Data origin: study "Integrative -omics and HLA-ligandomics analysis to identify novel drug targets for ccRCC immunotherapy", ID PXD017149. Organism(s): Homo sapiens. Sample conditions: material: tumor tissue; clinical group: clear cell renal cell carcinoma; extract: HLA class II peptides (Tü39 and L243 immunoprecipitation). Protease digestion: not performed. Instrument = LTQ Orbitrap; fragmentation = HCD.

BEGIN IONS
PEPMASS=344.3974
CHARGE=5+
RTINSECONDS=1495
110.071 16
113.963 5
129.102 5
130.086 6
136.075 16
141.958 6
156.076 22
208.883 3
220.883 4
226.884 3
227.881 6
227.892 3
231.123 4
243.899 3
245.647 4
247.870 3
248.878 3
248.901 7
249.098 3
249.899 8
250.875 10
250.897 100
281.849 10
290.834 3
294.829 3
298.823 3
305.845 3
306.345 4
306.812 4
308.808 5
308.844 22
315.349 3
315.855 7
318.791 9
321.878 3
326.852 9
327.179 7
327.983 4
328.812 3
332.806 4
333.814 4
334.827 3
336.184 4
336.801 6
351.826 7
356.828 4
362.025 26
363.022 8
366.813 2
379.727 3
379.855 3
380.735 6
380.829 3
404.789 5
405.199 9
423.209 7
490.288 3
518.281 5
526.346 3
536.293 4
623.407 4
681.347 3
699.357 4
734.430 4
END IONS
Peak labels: 110.071 imm. H, 136.075 imm. Y, 156.076 y1, 249.098 b2-H2O, 405.199 b3-H2O, 423.209 b3, 518.281 b4-H2O, 536.293 b4, 681.347 b5-H2O, 699.357 b5
Call: EHRIYLQPGRLAKH
Confidence: 90%
Other possibilities: n/a
Modified residues: none | Molecular formula: C77H124N26O19 | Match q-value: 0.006 | Precursor neutral mass: 1716.951 Da | Residues whose order the peaks leave open: E1-R3, L6-K13